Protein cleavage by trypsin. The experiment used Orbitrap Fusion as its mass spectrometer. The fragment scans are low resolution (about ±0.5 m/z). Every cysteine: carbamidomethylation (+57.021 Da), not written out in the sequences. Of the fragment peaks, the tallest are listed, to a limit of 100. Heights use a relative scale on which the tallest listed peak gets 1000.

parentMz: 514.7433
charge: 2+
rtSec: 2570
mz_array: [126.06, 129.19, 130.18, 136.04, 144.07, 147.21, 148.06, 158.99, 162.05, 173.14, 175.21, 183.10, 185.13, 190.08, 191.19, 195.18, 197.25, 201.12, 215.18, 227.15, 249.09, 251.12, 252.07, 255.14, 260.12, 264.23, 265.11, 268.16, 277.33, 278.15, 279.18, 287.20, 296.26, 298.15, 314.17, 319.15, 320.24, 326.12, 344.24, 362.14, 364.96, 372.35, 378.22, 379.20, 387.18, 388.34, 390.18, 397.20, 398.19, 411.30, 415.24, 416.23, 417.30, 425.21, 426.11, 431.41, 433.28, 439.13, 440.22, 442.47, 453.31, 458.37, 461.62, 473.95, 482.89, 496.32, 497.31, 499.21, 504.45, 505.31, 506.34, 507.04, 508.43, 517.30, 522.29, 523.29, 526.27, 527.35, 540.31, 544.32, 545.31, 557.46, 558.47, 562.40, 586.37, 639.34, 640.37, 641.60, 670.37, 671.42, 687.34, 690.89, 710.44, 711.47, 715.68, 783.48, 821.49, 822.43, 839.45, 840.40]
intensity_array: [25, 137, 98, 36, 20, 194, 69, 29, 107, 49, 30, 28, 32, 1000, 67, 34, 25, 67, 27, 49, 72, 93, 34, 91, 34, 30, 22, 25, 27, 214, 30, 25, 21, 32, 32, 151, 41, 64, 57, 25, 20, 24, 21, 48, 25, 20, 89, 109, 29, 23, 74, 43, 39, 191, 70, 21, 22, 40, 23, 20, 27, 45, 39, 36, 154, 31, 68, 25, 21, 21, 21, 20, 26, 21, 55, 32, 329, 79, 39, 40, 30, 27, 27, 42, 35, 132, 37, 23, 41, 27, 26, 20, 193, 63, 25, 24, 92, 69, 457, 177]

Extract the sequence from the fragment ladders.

Since the precursor at m/z 514.7433 has charge 2+, its neutral mass is 1027.472 Da.

y series, C-terminal end first, starting from the mass of water plus a proton (19.018):
y1 147.21: +128.19 = K/Q
y2 278.15: +130.94 = M
y3 425.21: +147.06 = F
y4 526.27: +101.06 = T
y5 639.34: +113.07 = L/I
y6 710.44: +71.10 = A
y7 839.45: +129.01 = E
From the last y ion up to MH+: 189.03 = residues left unassigned

b ions in order from the N-terminus, measured from a proton (1.007):
b(n) 190.08: +189.07 = residues left unassigned
b(n) 319.15: +129.07 = E
b(n) 390.18: +71.03 = A

So far the sequence reads [189.07]EALTFM(K/Q), with masses in place of the unread parts. Each L may be isoleucine.

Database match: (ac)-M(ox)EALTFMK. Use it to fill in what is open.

Gap 189.07 -> (ac)-M(ox) (189.046)
The peptide's calculated mass is 1027.472 Da.

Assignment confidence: 0.99
Explained peaks: 129.19 y1-H2O, 147.21 y1, 162.05 a1, 190.08 b1, 260.12 y2-H2O, 278.15 y2, 319.15 b2, 362.14 a3, 390.18 b3, 425.21 y3, 426.11 y3 isotope, 526.27 y4, 527.35 y4 isotope, 586.37 b5-H2O, 639.34 y5, 640.37 y5 isotope, 710.44 y6, 711.47 y6 isotope, 821.49 y7-H2O, 839.45 y7, 840.40 y7 isotope